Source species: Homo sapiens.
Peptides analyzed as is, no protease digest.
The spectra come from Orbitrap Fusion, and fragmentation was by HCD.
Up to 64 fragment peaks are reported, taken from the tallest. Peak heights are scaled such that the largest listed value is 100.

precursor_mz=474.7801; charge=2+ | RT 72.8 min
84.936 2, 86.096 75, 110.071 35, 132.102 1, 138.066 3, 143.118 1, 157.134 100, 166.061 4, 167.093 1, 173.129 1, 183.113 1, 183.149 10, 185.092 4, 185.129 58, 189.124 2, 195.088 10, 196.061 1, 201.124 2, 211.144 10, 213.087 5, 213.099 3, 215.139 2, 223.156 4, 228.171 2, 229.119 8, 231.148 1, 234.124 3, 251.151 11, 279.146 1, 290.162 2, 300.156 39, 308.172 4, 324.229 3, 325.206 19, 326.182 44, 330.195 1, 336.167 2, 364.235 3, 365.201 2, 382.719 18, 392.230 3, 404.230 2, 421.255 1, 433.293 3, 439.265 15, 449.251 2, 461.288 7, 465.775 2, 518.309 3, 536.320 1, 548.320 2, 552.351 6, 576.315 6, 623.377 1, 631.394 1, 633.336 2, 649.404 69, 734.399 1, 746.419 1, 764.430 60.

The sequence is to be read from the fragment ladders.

The 2+ precursor ion, m/z 474.7801, has neutral mass 947.546 Da.

With water plus a proton (19.018) as the starting point, the y ladder from the C-terminus reads:
y1 132.102: +113.084 = L/I
y2 189.124: +57.022 = G
y3 326.182: +137.058 = H
y4 439.265: +113.083 = L/I
y5 552.351: +113.086 = L/I
y6 649.404: +97.053 = P
y7 764.430: +115.026 = D
Delta mass, final y ion to intact peptide (MH+): 184.12 = possibly A + L/I

b series read N-terminus first; origin at a proton (1.007):
b2 185.129: +184.122 = possibly A + L/I
b3 300.156: +115.027 = D
b? 623.377: +323.221 = an open gap
Subtracting water and the last b ion from MH+: 307.17 = an open gap

These singly charged ions give only part of the sequence: (184.122 Da)DPLLHGL. L stands for leucine or isoleucine, which have the same mass.

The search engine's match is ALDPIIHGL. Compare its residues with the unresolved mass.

184.122 Da is AL, whose residues add up to 184.121.
Peptide mass: 947.544 Da (calculated).

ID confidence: almost certain
Explained peaks: imm. L/I = 86.096; imm. H = 110.071; y1 = 132.102; a2 = 157.134; int(HG-CO) = 167.093; int(PI-CO) = 183.149; int(DP-CO) = 185.092; b2 = 185.129; y2 = 189.124; int(HG) = 195.088; int(LD-CO) = 201.124; int(PI) = 211.144; int(DP) = 213.087; int(IH-CO) = 223.156; int(LD) = 229.119; int(IH) = 251.151; b3 = 300.156; y3-H2O = 308.172; int(PII) = 324.229; y6++ = 325.206; y3 = 326.182; int(IIH) = 364.235; y7++ = 382.719; y4-H2O = 421.255; y4 = 439.265; int(PIIH) = 461.288; p-H2O++ = 465.775; int(PIIHG) = 518.309; y5 = 552.351; b6 = 623.377; y6 = 649.404; y7-H2O = 746.419; y7 = 764.430